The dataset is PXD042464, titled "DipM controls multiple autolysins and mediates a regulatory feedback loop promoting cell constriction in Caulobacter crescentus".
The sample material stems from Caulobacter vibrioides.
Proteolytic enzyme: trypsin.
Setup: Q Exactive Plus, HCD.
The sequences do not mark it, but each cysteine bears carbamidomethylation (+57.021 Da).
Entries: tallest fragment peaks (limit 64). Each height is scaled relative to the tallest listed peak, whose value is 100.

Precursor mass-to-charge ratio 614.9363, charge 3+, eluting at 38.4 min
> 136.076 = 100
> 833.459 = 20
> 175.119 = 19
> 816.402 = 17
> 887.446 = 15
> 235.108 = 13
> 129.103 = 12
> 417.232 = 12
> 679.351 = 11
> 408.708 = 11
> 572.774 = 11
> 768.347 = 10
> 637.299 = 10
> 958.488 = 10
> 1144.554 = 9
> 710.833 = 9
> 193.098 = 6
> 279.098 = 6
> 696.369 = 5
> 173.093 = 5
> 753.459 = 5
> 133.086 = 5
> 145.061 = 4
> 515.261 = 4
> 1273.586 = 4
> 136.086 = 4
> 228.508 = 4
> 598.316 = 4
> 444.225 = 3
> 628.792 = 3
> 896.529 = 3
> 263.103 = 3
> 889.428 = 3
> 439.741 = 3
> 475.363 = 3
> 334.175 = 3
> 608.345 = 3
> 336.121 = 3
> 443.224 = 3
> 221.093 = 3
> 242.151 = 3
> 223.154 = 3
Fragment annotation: 175.119 [y(1)] | 679.351 [y(5)] | 816.402 [y(6)] | 408.708 [y(6)++] | 887.446 [y(7)] | 444.225 [y(7)++] | 958.488 [y(8)] | 515.261 [y(9)++] | 1144.554 [y(10)] | 572.774 [y(10)++] | 1273.586 [y(11)] | 637.299 [y(11)++] | 710.833 [y(12)++] | 768.347 [y(13)++] | 145.061 [b(2)] | 628.792 [y(11)-NH3++] | 193.098 [int. GY-CO] | 221.093 [int. GY] | 235.108 [int. DF-CO] | 263.103 [int. DF] | 279.098 [int. YD] | 336.121 [int. GYD] | 136.076 [Y immonium]
Best match: SGYDFEDAAAHEEFVR, probability 99%
Chemical formula: C81H111N21O29 | Calculated mass: 1841.7857 Da | Precursor mass error: +0.8 ppm | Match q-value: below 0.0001 | Source protein: Cold shock protein cspD (cspD, A0A0H3C7D5) | Residues: 2-17 | Order taken from the database: S1-G2, E12-V15